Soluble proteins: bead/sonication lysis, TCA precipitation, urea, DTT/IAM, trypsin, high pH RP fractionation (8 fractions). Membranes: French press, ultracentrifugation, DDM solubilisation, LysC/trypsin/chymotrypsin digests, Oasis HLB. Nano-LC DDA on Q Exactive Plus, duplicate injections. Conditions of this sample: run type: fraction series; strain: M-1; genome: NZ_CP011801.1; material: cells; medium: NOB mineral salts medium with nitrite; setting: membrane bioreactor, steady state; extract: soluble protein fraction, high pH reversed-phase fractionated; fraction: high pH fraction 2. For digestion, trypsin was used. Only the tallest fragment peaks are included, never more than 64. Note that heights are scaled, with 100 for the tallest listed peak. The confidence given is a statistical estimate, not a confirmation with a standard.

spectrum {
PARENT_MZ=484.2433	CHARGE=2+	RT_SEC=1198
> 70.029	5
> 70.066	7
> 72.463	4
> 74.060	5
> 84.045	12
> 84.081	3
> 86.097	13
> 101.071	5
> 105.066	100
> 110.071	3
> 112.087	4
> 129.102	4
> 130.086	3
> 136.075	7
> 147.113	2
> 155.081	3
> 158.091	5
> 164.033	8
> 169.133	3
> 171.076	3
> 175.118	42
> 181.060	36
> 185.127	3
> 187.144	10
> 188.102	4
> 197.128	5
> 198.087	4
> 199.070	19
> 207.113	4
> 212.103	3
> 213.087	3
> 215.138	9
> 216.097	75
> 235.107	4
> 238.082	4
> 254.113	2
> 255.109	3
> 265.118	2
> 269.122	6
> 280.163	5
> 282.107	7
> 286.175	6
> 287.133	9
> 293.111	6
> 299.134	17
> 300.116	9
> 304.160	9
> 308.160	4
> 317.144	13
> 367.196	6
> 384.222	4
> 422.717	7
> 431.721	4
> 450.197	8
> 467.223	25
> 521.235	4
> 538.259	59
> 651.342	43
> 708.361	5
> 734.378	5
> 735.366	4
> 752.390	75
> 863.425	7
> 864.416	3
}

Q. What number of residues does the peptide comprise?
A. Number of residues: 8.

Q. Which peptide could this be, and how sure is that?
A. SQTLAYER (0.99)

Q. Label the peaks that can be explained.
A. 74.060 = T immonium, 84.045 = E-H2O immonium, 86.097 = L/I immonium, 101.071 = Q immonium, 112.087 = R-NH3 immonium, 136.075 = Y immonium, 158.091 = y1-NH3, 175.118 = y1, 185.127 = int(LA), 187.144 = int(TL-CO), 188.102 = a2, 197.128 = int(TL-H2O), 198.087 = b2-H2O, 199.070 = b2-NH3, 207.113 = int(AY-CO), 215.138 = int(TL), 216.097 = b2, 235.107 = int(AY), 265.118 = int(YE-CO), 286.175 = int(TLA), 287.133 = y2-NH3, 293.111 = int(YE), 299.134 = b3-H2O, 300.116 = b3-NH3, 304.160 = y2, 317.144 = b3, 431.721 = y7-H2O²⁺, 450.197 = y3-NH3, 467.223 = y3, 521.235 = y4-NH3, 538.259 = y4, 651.342 = y5, 734.378 = y6-H2O, 735.366 = y6-NH3, 752.390 = y6, 863.425 = y7-NH3

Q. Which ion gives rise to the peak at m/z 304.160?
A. m/z 304.160 corresponds to y2, i.e. the last 2 residues (ER), charge 1+.